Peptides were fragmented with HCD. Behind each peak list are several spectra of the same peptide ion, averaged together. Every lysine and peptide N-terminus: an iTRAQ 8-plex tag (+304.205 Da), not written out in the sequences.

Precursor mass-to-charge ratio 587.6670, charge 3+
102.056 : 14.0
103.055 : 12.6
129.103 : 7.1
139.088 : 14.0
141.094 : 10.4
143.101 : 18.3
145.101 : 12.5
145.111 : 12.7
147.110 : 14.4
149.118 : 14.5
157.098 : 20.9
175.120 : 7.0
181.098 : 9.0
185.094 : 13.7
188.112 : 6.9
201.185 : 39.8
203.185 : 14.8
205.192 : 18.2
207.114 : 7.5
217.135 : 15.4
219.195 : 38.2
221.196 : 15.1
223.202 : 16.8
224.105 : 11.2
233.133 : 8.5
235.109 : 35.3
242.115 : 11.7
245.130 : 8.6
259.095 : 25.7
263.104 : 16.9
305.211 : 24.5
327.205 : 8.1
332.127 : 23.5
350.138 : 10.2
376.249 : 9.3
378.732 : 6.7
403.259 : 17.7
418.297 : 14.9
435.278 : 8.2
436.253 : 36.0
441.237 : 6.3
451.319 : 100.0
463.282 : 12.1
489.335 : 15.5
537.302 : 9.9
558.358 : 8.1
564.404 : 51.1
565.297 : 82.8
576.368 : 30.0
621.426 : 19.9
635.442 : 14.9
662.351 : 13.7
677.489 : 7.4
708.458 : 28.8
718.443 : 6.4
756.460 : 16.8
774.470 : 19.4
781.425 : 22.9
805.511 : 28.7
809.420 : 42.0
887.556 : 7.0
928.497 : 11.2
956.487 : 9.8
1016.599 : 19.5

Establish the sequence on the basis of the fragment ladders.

The precursor at m/z 587.6670 with charge 3+ has a neutral mass of 1759.979 Da.

y ions read from the C-terminal end; the starting point is water plus a proton (19.018):
y1 451.319: +432.301 = K(+304.21)
y2 564.404: +113.085 = L/I
y3 621.426: +57.022 = G
y4 708.458: +87.032 = S
y5 805.511: +97.053 = P
What remains between the final y ion and the whole peptide (MH+)? 955.48 = an unassigned stretch

With a proton (1.007) as the starting point, the b ladder from the N-terminus reads:
b1 436.253: +435.246 = M with the terminal +304.21
b2 565.297: +129.044 = E
b3 662.351: +97.054 = P
b4 809.420: +147.069 = F
b5 956.487: +147.067 = F

Answer: the peptide is MEPFFPSGLK, with calculated mass 1759.979 Da. Telling L from I takes more than these masses.

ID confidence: secure
Labelled peaks:
102.056,immonium E
224.105,int PSG-H2O
242.115,int PSG
305.211,cleaved tag
403.259,y5++
436.253,b1
451.319,y1
537.302,a2
564.404,y2
565.297,b2
621.426,y3
662.351,b3
708.458,y4
781.425,a4
805.511,y5
809.420,b4
928.497,a5
956.487,b5